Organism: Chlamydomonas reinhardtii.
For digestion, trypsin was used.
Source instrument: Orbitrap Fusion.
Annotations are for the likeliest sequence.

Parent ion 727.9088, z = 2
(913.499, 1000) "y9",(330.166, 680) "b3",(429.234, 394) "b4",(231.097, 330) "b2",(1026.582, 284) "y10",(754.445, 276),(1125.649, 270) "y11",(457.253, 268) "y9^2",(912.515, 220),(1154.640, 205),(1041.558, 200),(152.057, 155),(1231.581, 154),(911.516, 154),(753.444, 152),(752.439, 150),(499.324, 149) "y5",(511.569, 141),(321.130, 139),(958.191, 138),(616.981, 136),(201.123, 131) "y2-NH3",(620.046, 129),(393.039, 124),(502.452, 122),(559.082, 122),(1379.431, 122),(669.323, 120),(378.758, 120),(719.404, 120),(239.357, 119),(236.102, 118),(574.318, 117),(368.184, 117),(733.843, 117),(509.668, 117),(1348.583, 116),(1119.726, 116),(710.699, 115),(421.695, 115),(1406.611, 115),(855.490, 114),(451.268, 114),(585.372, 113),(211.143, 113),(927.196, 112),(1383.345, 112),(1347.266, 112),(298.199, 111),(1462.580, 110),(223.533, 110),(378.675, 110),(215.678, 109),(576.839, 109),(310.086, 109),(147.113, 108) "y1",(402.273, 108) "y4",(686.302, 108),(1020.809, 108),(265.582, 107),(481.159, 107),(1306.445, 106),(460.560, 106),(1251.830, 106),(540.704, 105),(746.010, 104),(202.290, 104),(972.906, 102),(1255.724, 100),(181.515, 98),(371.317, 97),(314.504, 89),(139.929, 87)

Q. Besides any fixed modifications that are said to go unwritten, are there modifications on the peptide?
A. No, nothing to report.

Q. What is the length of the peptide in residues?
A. Length: 14 residues.

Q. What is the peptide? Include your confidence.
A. TEVVLPTDTPIAAK, 99%

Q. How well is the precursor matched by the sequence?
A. Calc. m/z 727.9087, error +0.2 ppm.